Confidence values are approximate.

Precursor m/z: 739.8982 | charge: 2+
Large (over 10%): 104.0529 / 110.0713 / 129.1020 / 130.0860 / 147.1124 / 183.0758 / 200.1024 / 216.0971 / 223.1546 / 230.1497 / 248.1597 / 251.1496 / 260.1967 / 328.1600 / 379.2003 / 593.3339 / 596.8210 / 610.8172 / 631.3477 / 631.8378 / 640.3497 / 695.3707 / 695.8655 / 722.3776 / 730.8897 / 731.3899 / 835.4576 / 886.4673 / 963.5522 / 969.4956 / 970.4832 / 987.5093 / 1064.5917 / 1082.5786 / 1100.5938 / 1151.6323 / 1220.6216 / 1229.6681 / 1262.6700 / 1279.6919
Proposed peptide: AQQSTKLETIMTK
Confidence: confident, 99%
Elemental formula: C62H111N17O22S | Calculated mass: 1477.7810 Da | Mass error: +0.6 ppm | Matched intensity: 80% | Bonds covered: 11 of 12 | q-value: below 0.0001 | Organism: Nasonia vitripennis | Stretches of unproven order: A1-Q2
Peaks accounted for:
147.1124	y_1
248.1597	y_2
379.2003	y_3
593.3339	y_5
722.3776	y_6
835.4576	y_7
963.5522	y_8
1064.5917	y_9
1151.6323	y_10
1279.6919	y_11
640.3497	y_11²⁺
200.1024	b_2
328.1600	b_3
886.4673	b_8
987.5093	b_9
1100.5938	b_10
129.1020	y_1-H2O
130.0860	y_1-NH3
230.1497	y_2-H2O
1262.6700	y_11-NH3
631.3477	y_11-H2O²⁺
631.8378	y_11-NH3²⁺
695.3707	y_12-H2O²⁺
695.8655	y_12-NH3²⁺
183.0758	b_2-NH3
969.4956	b_9-H2O
970.4832	b_9-NH3
1082.5786	b_10-H2O
730.8897	precursor-H2O²⁺
731.3899	precursor-NH3²⁺
216.0971	int(QS)
104.0529	M immonium

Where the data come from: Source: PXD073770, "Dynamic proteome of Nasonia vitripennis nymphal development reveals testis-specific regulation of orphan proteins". Sample from Nasonia vitripennis. enzyme=trypsin. Source instrument: Q Exactive HF.